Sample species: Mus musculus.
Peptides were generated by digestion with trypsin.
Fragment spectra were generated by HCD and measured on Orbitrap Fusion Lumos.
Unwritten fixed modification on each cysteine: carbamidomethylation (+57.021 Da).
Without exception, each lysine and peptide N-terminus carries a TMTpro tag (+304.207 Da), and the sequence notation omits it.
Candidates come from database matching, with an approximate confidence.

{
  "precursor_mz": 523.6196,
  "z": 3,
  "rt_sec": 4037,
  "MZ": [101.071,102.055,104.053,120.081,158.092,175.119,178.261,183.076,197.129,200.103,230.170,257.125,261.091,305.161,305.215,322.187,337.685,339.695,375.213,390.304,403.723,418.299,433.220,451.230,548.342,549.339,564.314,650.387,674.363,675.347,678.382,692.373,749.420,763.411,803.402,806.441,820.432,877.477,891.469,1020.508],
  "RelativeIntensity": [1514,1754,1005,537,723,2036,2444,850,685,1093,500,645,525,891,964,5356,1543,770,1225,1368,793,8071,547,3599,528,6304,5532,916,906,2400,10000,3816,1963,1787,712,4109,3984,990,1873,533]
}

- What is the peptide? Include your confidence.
  LMEAGAQIEFR, probability 99%

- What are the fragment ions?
  101.071 -> Q immonium, 102.055 -> E immonium, 104.053 -> M immonium, 120.081 -> F immonium, 158.092 -> y1-17, 175.119 -> y1, 200.103 -> internal-AQ, 257.125 -> internal-GAQ, 261.091 -> internal-ME, 305.161 -> y2-17, 305.215 -> tag ion, 322.187 -> y2, 337.685 -> y5-18^2+, 390.304 -> a1, 418.299 -> b1, 433.220 -> y3-18, 451.230 -> y3, 549.339 -> b2, 564.314 -> y4, 650.387 -> a3, 674.363 -> y5-18, 675.347 -> y5-17, 678.382 -> b3, 692.373 -> y5, 749.420 -> b4, 763.411 -> y6, 803.402 -> y7-17, 806.441 -> b5, 820.432 -> y7, 877.477 -> b6, 891.469 -> y8, 1020.508 -> y9

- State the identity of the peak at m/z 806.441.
  m/z 806.441 is assigned as b5, that is, the first 5 residues (LMEAG), charge 1+.